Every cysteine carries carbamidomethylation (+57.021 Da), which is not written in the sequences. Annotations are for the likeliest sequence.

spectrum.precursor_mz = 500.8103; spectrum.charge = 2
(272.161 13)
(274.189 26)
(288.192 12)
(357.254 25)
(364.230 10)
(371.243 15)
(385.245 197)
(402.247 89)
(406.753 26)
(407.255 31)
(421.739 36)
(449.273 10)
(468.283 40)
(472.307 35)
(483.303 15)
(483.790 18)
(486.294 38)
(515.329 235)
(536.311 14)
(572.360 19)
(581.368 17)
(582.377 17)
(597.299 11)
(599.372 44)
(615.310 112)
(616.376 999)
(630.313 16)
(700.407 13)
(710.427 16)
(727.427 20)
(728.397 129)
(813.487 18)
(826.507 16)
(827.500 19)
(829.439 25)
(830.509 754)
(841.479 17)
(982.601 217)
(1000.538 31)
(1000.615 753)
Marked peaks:
274.189	y2
357.254	a3
385.245	b3
402.247	y3
406.753	y6-H2O²⁺
468.283	b4-H2O
472.307	y7²⁺
486.294	b4
515.329	y4
581.368	b5-H2O
599.372	b5
616.376	y5
727.427	b6
813.487	y6-NH3
826.507	b7
830.509	y6
1000.615	precursor
Top candidate: GLK[+86.0368]TLQVR, strong
Modified residues: hydroxyisobutyrylation on K3; Chemical formula: C44H81N13O13; Theoretical neutral mass: 999.6077 Da; Error: -1.6 ppm; Intensity explained: 80%; Bonds covered: 7 of 7; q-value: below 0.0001; Protein: Cystathionine gamma-lyase (Cth, Q8VCN5); Location: 257-264

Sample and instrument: The biological material was derived from Mus musculus. The digestion used trypsin. Which instrument? timsTOF Pro. The software merged each recognised isotope cluster into one peak at charge 1.